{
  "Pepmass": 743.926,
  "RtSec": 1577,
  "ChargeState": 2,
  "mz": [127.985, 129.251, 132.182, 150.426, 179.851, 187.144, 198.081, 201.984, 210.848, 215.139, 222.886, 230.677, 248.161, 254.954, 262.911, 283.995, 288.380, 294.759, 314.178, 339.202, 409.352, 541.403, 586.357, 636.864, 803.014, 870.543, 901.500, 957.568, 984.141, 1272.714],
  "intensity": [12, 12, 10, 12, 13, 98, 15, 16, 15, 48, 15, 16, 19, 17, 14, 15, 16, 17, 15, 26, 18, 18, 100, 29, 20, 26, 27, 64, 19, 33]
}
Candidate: TIESVSGKVPQITK, 90%
Chemical formula: C65H115N17O22
Explained intensity: 61%
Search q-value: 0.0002
Source protein: Fused isobutyryl-CoA mutase (icmF, A5FHG1)
Residues: 464-477
Neutral mass: 1485.837 Da
Fragment ions: 187.144 -> a2+, 215.139 -> b2+, 248.161 -> y2+, 339.202 -> int(PQI), 586.357 -> y5+, 636.864 -> y12++, 870.543 -> y8+, 901.500 -> b9+, 957.568 -> y9+, 1272.714 -> y12+

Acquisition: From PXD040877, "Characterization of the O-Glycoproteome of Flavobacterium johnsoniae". organism=Flavobacterium johnsoniae UW101. Recorded for this sample: strain: UW101; extract: SDS-PAGE gel bands, trypsin digest. The digestion used trypsin. The instrument used was Orbitrap Fusion Lumos.